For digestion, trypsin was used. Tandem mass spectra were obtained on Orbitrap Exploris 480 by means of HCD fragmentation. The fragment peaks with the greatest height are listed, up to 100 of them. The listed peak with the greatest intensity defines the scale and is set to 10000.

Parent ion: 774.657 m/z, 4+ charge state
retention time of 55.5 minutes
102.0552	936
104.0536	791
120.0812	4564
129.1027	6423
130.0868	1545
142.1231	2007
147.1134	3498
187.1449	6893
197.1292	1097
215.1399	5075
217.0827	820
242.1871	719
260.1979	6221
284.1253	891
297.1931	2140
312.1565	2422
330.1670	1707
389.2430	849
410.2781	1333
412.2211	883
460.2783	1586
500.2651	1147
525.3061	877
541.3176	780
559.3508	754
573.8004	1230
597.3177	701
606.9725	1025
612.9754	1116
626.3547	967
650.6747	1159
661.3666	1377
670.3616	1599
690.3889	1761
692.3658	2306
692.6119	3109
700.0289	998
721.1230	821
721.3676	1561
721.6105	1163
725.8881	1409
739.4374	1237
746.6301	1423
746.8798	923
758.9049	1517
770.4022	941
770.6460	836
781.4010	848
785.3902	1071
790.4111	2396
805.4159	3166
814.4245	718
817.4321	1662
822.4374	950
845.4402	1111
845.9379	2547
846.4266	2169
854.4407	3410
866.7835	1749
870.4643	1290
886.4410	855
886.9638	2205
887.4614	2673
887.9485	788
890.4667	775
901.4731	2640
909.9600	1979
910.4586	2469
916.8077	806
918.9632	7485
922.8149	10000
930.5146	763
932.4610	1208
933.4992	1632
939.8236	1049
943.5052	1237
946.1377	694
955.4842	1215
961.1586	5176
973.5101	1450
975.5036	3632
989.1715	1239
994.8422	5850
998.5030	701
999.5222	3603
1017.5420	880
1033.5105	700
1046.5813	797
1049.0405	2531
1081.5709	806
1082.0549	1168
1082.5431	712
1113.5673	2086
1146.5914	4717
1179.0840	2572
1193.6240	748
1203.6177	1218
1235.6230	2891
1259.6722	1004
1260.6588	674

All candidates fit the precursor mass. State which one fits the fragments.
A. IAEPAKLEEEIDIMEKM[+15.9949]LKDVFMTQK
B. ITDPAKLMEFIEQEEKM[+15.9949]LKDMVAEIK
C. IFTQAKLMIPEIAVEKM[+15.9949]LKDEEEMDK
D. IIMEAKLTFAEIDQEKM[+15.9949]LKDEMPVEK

Answer: B, ITDPAKLMEFIEQEEKM[+15.9949]LKDMVAEIK.

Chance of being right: 0.99
Assignments:
| m/z | ion |
|---|---|
| 147.1134 | y1 |
| 260.1979 | y2 |
| 389.2430 | y3 |
| 460.2783 | y4 |
| 559.3508 | y5 |
| 690.3889 | y6 |
| 805.4159 | y7 |
| 1193.6240 | y10 |
| 597.3177 | y10++ |
| 661.3666 | y11++ |
| 725.8881 | y12++ |
| 790.4111 | y13++ |
| 854.4407 | y14++ |
| 918.9632 | y15++ |
| 612.9754 | y15+++ |
| 975.5036 | y16++ |
| 650.6747 | y16+++ |
| 1049.0405 | y17++ |
| 1113.5673 | y18++ |
| 1179.0840 | y19++ |
| 1235.6230 | y20++ |
| 866.7835 | y21+++ |
| 890.4667 | y22+++ |
| 922.8149 | y23+++ |
| 692.3658 | y23++++ |
| 961.1586 | y24+++ |
| 721.1230 | y24++++ |
| 994.8422 | y25+++ |
| 215.1399 | b2 |
| 330.1670 | b3 |
| 626.3547 | b6 |
| 739.4374 | b7 |
| 999.5222 | b9 |
| 500.2651 | b9++ |
| 1146.5914 | b10 |
| 573.8004 | b10++ |
| 1259.6722 | b11 |
| 1082.0549 | b18++ |
| 1203.6177 | b20++ |
| 846.4266 | b21+++ |
| 946.1377 | b24+++ |
| 129.1027 | y1-H2O |
| 130.0868 | y1-NH3 |
| 242.1871 | y2-H2O |
| 781.4010 | y13-H2O++ |
| 822.4374 | y14-CH4SO++ |
| 845.4402 | y14-H2O++ |
| 886.9638 | y15-CH4SO++ |
| 909.9600 | y15-H2O++ |
| 910.4586 | y15-NH3++ |
| 943.5052 | y16-CH4SO++ |
| 197.1292 | b2-H2O |
| 312.1565 | b3-H2O |
| 187.1449 | a2 |
| 770.4022 | p-NH3++++ |
| 217.0827 | int(TD) |
| 284.1253 | int(DPA) |
| 297.1931 | int(PAK) |
| 410.2781 | int(PAKL) |
| 412.2211 | int(DPAK) |
| 541.3176 | int(PAKLM) |
| 670.3616 | int(PAKLME) |
| 102.0552 | immonium E |
| 104.0536 | immonium M |
| 120.0812 | immonium F |
| 692.6119 | y23++++ isotope |
| 721.3676 | y24++++ isotope |
| 770.6460 | p-NH3++++ isotope |
| 887.4614 | y15-CH4SO++ isotope |